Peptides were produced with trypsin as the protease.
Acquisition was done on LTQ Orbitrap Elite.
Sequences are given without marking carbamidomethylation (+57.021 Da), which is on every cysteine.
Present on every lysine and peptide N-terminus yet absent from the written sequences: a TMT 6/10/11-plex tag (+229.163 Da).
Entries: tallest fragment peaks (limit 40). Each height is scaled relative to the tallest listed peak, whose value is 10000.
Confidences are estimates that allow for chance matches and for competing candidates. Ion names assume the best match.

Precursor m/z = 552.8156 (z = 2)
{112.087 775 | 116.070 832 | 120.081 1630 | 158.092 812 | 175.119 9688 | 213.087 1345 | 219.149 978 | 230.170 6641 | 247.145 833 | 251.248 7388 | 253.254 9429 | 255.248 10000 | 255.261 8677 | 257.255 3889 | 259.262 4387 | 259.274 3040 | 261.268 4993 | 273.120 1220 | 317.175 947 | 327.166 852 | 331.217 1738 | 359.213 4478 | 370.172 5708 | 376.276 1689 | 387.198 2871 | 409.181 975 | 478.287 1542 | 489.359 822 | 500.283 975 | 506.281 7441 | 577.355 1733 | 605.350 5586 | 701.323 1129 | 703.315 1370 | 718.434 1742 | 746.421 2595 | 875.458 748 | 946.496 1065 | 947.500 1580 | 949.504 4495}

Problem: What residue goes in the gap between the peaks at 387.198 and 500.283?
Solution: The spacing comes out at 113.085. That corresponds to leucine or isoleucine (L/I), residue mass 113.084.

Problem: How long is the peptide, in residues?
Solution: Residue count: 7.

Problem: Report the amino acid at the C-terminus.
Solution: Arginine [R].

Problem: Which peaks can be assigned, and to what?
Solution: 175.119: y1; 506.281: b2; 230.170: tag ion; 370.172: y3-17; 605.350: b3; 359.213: b1; 387.198: y3; 746.421: y6; 718.434: b4; 331.217: a1; 577.355: a3; 120.081: imm. F; 478.287: a2; 273.120: y2-17; 500.283: y4; 158.092: y1-17; 112.087: imm. R-17

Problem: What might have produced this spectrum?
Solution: EFVLPDR
Confidence: very high, 98%

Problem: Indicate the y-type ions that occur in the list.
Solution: y1, y3, y4 and y6.

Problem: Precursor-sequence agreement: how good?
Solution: Theoretical m/z 552.8162; mass error -1.0 ppm.

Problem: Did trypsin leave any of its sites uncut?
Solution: No.

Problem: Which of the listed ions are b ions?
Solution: b1, b2, b3 and b4.